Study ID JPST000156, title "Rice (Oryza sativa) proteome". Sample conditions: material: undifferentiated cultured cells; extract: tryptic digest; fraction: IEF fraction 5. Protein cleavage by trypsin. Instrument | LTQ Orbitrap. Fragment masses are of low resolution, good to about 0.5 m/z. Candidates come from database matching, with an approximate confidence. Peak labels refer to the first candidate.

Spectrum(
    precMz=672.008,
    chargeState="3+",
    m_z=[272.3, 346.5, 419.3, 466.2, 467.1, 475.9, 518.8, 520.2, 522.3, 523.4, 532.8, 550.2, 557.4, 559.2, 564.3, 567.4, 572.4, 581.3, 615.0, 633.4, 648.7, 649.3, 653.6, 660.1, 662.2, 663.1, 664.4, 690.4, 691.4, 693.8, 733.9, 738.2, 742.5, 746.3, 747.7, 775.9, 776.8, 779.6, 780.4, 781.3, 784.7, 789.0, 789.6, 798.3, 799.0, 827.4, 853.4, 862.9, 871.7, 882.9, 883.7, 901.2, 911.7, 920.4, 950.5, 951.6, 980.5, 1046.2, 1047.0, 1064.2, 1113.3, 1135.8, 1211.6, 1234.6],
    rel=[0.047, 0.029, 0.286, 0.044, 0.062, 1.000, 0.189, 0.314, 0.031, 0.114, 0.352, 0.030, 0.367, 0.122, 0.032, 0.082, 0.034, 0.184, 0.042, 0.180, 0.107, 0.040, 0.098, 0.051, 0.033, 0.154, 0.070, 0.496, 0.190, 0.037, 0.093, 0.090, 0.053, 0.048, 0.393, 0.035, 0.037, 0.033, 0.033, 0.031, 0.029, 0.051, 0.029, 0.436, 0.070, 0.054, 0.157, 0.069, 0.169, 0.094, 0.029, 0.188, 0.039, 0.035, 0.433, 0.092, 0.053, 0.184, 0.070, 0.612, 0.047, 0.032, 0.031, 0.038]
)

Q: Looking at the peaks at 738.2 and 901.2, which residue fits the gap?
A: A gap of 163.0 fits tyrosine (Y), residue mass 163.1.

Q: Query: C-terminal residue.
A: That is arginine (R).

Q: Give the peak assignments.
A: 272.3 -> y2, 419.3 -> y3, 475.9 -> y8(2+), 520.2 -> y4, 532.8 -> b8(2+), 557.4 -> y9(2+), 581.3 -> b9(2+), 633.4 -> y5, 653.6 -> b10-H2O(2+), 663.1 -> b10(2+), 690.4 -> y6, 738.2 -> b6, 747.7 -> b12(2+), 798.3 -> b13(2+), 853.4 -> y7, 871.7 -> b14(2+), 901.2 -> b7, 920.4 -> b15(2+), 950.5 -> y8, 951.6 -> y8 iso1, 1064.2 -> b8

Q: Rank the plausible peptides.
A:
1. ELTHAWYYPYGITFPR [99%]

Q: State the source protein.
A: Os09g0567800 protein (Os09g0567800, Q0IZI6), residues 93 to 108; the same sequence is also encoded elsewhere (other genes: 2).

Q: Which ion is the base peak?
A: You are looking at y8(2+) at m/z 475.9, which corresponds to the last 8 residues (PYGITFPR), charge 2+.